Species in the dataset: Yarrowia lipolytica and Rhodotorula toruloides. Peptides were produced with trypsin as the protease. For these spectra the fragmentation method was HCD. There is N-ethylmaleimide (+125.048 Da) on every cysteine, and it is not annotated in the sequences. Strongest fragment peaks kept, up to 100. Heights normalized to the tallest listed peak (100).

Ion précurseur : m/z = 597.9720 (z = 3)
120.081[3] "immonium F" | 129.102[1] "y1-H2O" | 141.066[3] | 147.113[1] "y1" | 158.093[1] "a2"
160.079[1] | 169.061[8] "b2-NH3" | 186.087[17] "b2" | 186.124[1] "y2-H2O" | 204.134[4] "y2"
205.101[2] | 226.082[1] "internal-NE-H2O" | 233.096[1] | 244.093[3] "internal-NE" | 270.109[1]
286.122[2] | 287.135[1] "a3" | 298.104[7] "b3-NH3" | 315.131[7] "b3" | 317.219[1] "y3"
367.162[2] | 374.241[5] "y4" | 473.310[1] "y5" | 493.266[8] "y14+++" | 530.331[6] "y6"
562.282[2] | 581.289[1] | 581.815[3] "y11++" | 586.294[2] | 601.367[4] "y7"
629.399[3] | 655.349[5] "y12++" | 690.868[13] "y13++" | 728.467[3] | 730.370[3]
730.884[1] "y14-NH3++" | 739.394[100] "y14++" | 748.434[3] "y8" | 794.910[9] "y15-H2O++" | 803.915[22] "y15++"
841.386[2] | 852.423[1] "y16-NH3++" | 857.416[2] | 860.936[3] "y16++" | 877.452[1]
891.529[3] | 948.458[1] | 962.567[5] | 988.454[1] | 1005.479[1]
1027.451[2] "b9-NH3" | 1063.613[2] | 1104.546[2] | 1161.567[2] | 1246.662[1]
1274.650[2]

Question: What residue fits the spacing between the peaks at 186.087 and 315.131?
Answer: The gap is 129.044, which matches glutamate (E), residue mass 129.043.

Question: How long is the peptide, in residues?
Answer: A total of 17 residues.

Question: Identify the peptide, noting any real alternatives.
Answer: ANEPAFREEFAGVGLGK, 99%
Likely co-fragmented peptide: MTAYVANALIK [z=2] - 233.096 b2 | 629.399 y6 | 728.467 y7 | 891.529 y8 | 962.567 y9 | 1063.613 y10